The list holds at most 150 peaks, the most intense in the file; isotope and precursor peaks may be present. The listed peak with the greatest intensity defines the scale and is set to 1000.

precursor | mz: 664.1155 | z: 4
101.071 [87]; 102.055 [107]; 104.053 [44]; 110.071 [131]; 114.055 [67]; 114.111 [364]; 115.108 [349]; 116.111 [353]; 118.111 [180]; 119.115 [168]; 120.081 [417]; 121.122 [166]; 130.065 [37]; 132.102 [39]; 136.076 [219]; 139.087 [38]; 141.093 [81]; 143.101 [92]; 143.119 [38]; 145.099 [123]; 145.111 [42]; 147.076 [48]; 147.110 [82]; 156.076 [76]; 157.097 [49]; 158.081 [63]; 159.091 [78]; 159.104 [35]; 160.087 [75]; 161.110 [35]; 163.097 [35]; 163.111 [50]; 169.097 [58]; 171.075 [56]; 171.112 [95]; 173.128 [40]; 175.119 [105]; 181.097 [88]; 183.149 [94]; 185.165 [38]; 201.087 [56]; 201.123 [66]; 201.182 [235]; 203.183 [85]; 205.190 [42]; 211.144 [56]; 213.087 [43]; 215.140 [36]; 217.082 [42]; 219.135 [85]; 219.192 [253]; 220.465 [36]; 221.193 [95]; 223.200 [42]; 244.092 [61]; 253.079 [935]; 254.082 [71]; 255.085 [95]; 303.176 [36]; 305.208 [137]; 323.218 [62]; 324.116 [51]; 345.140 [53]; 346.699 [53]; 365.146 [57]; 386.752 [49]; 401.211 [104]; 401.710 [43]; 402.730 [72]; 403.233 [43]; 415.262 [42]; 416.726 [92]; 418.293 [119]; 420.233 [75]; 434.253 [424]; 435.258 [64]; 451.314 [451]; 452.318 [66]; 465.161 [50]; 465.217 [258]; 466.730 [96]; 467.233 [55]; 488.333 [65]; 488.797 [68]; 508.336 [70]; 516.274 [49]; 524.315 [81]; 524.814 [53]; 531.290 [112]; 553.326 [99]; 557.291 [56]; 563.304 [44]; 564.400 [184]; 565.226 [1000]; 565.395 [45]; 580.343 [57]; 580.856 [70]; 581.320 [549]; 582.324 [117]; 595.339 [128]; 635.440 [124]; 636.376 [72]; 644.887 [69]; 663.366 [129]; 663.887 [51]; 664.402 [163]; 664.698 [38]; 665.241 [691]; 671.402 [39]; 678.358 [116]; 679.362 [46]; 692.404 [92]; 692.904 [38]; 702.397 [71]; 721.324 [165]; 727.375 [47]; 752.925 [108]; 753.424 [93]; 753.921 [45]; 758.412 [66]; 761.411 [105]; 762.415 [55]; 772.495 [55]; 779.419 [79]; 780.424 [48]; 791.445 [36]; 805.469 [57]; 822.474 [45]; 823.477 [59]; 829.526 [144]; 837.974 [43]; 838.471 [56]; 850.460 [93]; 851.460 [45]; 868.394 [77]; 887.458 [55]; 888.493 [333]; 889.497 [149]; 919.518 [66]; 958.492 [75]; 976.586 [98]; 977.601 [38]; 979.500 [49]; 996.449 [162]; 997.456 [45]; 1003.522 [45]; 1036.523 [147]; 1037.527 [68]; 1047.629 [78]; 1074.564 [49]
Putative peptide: (+304.21)-EFPTAEGLTDQLAFGHALK(+304.21)
ID confidence: 99%
Competing matches: -
Modifications: an iTRAQ 8-plex tag on the N-terminus and an iTRAQ 8-plex tag on K19 | Monoisotopic mass: 2652.4373 Da | Precursor mass error: -1.6 ppm | Intensity explained: 36% | Cleavages seen: 17 of 18 | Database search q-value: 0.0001 | Protein's organism: Penaeus vannamei | Precursor neutral mass: 2652.433 Da
Peak assignments:
immonium Q 101.071
immonium E 102.055
immonium H 110.071
tag reporter 114.111
tag reporter 115.108
tag reporter 116.111
tag reporter 118.111
tag reporter 119.115
tag reporter 121.122
internal TDQ 345.140
y4²⁺ 386.752
y5²⁺ 415.262
b1 434.253
b1+i 435.258
y1 451.314
y1+i 452.318
y6²⁺ 488.797
y7²⁺ 524.315
y7²⁺+i 524.814
a2 553.326
b2-H2O 563.304
y2 564.400
y8²⁺ 580.856
b2 581.320
b2+i 582.324
y3 635.440
y9-NH3²⁺ 636.376
y9²⁺ 644.887
y10²⁺ 702.397
y11²⁺ 752.925
y11²⁺+i 753.424
y11²⁺+2i 753.921
b4-H2O 761.411
b4-H2O+i 762.415
y4 772.495
b4 779.419
b4+i 780.424
y5 829.526
y13²⁺ 837.974
y13²⁺+i 838.471
b5 850.460
b5+i 851.460
y6 976.586
b6 979.500
b7 1036.523
b7+i 1037.527
y7 1047.629

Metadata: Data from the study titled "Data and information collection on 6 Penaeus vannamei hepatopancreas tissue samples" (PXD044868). The sample material stems from Penaeus vannamei. The sample: material: hepatopancreas; treatment: white spot syndrome virus infection; time: 12 h post infection. Proteins were subjected to digestion with trypsin. Instrument: Q Exactive HF.